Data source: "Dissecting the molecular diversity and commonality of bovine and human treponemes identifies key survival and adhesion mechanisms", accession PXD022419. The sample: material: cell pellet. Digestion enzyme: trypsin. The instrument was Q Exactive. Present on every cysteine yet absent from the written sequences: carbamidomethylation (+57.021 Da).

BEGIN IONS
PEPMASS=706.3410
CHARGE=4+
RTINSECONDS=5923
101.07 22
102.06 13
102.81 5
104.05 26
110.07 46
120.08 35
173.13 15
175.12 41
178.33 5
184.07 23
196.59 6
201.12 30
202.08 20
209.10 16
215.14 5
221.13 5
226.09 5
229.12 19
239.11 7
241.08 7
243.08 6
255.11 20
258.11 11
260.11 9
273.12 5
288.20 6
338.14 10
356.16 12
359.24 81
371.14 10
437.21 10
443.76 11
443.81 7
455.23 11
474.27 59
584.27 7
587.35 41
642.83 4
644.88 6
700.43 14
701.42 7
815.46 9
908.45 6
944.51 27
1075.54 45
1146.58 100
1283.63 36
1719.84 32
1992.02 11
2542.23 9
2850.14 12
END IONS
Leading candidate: GGSATVEMQELSTFTHAMEDLLDALR
Confidence: medium, 80%
Lower-ranked matches: GGSATVEMTELSQFTHAMEDLLDAIR - very low, 20%
Matched peaks (best match):
* 101.07 = Imm-Q
* 102.06 = Imm-E
* 104.05 = Imm-M
* 110.07 = Imm-H
* 120.08 = Imm-F
* 173.13 = int(TV-28)
* 175.12 = y1
* 184.07 = b3-18
* 201.12 = int(TV)
* 202.08 = b3
* 209.10 = int(HA)
* 229.12 = int(VE)
* 239.11 = int(TH)
* 255.11 = b4-18
* 258.11 = int(QE)
* 260.11 = int(MQ)
* 273.12 = b4
* 288.20 = y2
* 356.16 = b5-18
* 359.24 = y3
* 455.23 = b6-18
* 474.27 = y4
* 584.27 = b7-18
* 587.35 = y5
* 700.43 = y6
* 815.46 = y7
* 908.45 = y16-17^2+
* 944.51 = y8
* 1075.54 = y9
* 1146.58 = y10
* 1283.63 = y11
* 1719.84 = y15